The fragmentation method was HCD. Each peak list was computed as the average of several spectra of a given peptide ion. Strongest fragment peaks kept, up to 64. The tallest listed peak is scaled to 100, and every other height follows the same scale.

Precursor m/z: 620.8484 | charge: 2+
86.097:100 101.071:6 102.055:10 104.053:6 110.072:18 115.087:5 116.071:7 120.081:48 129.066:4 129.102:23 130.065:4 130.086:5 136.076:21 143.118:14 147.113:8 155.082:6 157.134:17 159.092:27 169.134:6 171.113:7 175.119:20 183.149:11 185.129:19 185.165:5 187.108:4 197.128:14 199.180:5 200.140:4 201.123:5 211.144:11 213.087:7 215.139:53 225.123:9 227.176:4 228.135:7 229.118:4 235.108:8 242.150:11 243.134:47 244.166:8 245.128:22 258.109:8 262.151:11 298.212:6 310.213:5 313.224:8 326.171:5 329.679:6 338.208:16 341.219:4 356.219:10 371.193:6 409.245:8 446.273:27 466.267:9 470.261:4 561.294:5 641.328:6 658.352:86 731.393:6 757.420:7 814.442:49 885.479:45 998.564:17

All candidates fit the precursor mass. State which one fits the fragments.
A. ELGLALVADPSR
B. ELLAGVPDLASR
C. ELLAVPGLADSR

The answer is B.

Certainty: secure, 99%
Annotated peaks:
86.097,L/I immonium
101.071,internal AG-28
102.055,a1
129.066,internal AG
157.134,internal LA-28
169.134,internal VP-28
175.119,y1
185.129,internal LA
197.128,internal VP
199.180,internal LL-28
201.123,internal DL-28
213.087,internal PD
215.139,a2
225.123,b2-18
227.176,internal LL
228.135,internal AGV
229.118,internal DL
242.150,internal LAG
243.134,b2
262.151,y2
298.212,internal LLA
326.171,internal PDL
329.679,y6^2
338.208,b3-18
341.219,internal LAGV
356.219,b3
409.245,b4-18
446.273,y4
466.267,b5-18
561.294,y5
641.328,y6-17
658.352,y6
757.420,y7
814.442,y8
885.479,y9
998.564,y10